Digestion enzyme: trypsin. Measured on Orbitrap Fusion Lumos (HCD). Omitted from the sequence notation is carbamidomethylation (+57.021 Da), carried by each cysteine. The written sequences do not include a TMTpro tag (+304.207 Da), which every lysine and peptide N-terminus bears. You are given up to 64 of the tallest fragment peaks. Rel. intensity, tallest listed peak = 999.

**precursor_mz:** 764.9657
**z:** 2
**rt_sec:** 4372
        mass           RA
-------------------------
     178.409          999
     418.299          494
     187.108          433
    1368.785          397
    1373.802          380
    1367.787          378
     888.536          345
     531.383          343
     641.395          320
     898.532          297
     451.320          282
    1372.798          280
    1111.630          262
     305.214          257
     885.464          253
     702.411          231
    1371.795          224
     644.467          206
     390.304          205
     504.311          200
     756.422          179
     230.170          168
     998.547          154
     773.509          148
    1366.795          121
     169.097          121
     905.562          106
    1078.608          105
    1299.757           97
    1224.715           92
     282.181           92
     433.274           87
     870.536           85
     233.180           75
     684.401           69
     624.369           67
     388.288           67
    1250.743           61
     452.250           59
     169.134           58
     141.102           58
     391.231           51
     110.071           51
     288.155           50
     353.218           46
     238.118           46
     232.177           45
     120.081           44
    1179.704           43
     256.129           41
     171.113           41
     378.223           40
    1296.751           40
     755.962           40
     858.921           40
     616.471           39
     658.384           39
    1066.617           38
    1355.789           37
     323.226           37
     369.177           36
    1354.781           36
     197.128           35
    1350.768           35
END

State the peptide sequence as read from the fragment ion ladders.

For the precursor at m/z 764.9657 in charge state 2+, the neutral mass is 1527.917 Da.

y series, reading in from the C-terminus, initial value water plus a proton (19.018):
y1 451.320: +432.302 = K(+304.21)
y? 756.422: +305.102 = a gap, left open
y? 885.464: +129.042 = E
y? 998.547: +113.083 = L/I
y? 1111.630: +113.083 = L/I
Taking the last y ion from MH+ leaves 417.29 = L/I with the terminal +304.21

b-ion series, N-terminus onward, starting at 1.007 (a proton):
b1 418.299: +417.292 = L/I with the terminal +304.21
b2 531.383: +113.084 = L/I
b3 644.467: +113.084 = L/I
b4 773.509: +129.042 = E
b? 1078.608: +305.099 = a gap, left open
End of the b ladder to MH+ - H2O: 432.31 = K(+304.21)

Sequence with mass gaps: LLLE(305.099 Da)K. Leu and Ile weigh the same, so both are written L.

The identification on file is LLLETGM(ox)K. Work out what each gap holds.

Gap 305.099 -> TGM(ox) (305.105)
The peptide's calculated mass is 1527.919 Da.

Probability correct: 0.98
Ion assignments: 451.320 (y1 +K); 756.422 (y4 +TGM(ox)); 885.464 (y5 +E); 998.547 (y6 +L); 1111.630 (y7 +L); 418.299 (b1 +L); 531.383 (b2 +L); 644.467 (b3 +L); 773.509 (b4 +E); 1078.608 (b7 +TGM(ox)); 390.304 (a1); 616.471 (a3); 755.962 (parent-H2O++); 305.214 (intact tag)